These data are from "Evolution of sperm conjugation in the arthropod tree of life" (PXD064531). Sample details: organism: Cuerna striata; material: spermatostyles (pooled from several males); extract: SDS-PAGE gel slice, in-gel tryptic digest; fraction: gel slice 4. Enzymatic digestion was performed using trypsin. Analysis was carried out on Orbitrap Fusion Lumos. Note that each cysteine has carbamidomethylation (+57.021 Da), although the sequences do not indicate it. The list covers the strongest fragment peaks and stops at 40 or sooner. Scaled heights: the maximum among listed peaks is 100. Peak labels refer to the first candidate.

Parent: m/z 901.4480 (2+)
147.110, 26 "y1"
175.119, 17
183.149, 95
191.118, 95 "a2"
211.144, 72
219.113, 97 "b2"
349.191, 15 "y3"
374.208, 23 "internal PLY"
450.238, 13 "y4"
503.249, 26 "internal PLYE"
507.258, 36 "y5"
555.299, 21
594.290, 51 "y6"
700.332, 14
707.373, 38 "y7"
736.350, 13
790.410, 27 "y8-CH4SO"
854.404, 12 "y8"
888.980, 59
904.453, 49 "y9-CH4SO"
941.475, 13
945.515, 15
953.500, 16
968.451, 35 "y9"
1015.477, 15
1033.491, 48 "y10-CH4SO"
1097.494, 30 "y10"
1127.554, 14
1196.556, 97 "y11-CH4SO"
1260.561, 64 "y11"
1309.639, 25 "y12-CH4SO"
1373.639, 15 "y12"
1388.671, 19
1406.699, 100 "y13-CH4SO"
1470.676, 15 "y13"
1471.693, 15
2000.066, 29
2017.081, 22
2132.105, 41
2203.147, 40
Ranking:
#1 AFIPLYENM(ox)LSGTAMK [99%]
Precursor error: +1.3 ppm; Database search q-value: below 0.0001; Protein: Cytosol aminopeptidase (g.23098, A0A1B6G7K8); Protein positions: 317-332; Precursor neutral mass: 1800.881 Da; Order taken from the database: A1-F2, A14-M15